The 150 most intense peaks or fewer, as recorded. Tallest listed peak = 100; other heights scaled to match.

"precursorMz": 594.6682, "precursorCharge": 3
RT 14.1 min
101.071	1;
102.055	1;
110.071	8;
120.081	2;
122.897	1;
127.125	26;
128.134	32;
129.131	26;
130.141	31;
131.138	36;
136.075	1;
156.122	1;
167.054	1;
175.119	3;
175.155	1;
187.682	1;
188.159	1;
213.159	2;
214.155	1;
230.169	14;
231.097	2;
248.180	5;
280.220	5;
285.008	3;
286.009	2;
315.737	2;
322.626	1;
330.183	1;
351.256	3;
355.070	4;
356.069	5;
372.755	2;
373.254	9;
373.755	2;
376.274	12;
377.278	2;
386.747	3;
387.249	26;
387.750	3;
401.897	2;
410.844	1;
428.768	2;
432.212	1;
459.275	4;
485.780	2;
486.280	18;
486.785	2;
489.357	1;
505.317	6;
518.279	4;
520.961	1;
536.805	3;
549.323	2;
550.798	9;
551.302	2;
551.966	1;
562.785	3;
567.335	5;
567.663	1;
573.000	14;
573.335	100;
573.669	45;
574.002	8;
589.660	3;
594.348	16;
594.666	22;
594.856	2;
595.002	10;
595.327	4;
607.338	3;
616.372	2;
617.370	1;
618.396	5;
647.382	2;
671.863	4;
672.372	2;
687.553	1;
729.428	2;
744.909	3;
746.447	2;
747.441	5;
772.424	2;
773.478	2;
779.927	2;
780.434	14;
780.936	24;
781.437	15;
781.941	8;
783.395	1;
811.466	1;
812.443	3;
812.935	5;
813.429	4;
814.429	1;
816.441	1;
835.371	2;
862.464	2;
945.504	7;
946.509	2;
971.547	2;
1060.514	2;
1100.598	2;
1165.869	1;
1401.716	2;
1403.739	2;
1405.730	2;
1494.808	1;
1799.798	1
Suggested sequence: [TMT6plex]-K[TMT6plex]ADM[Oxidation]DELEK[TMT6plex] (confidence 99%)
Elemental formula: C68[13C]12H135N14[15N]3O25S; Calculated monoisotopic mass: 1780.9849 Da; Bonds covered: 6 of 8; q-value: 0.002; Observed mass: 1780.983 Da
Fragment ions:
- 102.055: imm E
- 127.125: reporter
- 128.134: reporter
- 129.131: reporter
- 130.141: reporter
- 131.138: reporter
- 230.169: cleaved tag
- 376.274: y1
- 377.278: y1 isotope
- 387.249: b3^2
- 387.750: b3^2 isotope
- 505.317: y2
- 518.279: b5^2
- 573.335: precursor-CH4SO^3
- 573.669: precursor-CH4SO^3 isotope
- 574.002: precursor-CH4SO^3 2nd isotope
- 594.666: precursor^3
- 595.002: precursor^3 isotope
- 618.396: y3
- 729.428: y4-H2O
- 747.441: y4
- 773.478: b3
- 862.464: y5
- 945.504: y6-CH4SO
- 946.509: y6-CH4SO isotope
- 971.547: b5-CH4SO
- 1100.598: b6-CH4SO

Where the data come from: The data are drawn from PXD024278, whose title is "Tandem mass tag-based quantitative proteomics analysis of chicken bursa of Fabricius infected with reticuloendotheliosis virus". The sample derives from Gallus gallus. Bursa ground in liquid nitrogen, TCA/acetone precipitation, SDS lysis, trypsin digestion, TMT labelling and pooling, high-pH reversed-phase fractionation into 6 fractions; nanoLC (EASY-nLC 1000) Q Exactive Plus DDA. Recorded for this sample: strain: specific-pathogen-free chicken; material: bursa of Fabricius; fraction: 5. The protein sample was treated with trypsin for digestion. Which instrument and fragmentation? Q Exactive Plus and HCD.